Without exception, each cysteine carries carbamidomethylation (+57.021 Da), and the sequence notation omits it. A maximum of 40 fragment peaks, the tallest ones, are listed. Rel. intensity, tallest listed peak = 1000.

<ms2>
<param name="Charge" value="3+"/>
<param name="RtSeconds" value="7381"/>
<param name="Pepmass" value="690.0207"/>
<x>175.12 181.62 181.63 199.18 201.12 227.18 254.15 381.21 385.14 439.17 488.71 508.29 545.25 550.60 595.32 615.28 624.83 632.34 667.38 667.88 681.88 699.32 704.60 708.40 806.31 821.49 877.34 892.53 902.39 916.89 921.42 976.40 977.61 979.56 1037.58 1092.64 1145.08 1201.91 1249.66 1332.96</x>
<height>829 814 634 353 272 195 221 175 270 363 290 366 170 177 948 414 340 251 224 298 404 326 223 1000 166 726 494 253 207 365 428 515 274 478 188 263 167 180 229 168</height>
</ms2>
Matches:
* PSCSTASDAVLSALLSVFSR - almost certain
Mods: only the fixed ones; Elemental formula: C88H146N24O31S; Calculated mass: 2067.0307 Da; Backbone bonds with an ion: 10 of 19; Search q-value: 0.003; Precursor neutral mass: 2067.040 Da
Explained peaks: 175.12: y1, 508.29: y4, 595.32: y5, 708.40: y6, 821.49: y7, 892.53: y8, 979.56: y9, 1092.64: y10, 806.31: b8, 877.34: b9, 976.40: b10, 199.18: int(LL-CO), 201.12: int(LS), 227.18: int(LL)

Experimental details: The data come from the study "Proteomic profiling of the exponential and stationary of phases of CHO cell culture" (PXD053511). Sample from Cricetulus griseus. Cells treated briefly with cycloheximide, pelleted, RIPA lysis with sonication, semi-automated SP3 tryptic digestion; nano-LC C18 (50 cm PepMap) 140 min gradient, Orbitrap Eclipse positive-mode DDA with HCD, Orbitrap MS2. Sample details: strain: CHO-K1GS (non-antibody producing); material: cell pellet; medium: CD FortiCHO with 4 mM L-glutamine; treatment: cycloheximide before harvest; dose: 100 µg/ml for 5 min; time: 96 h (exponential phase). Proteins were digested with trypsin. Spectra were acquired by HCD fragmentation; the instrument was Orbitrap Eclipse.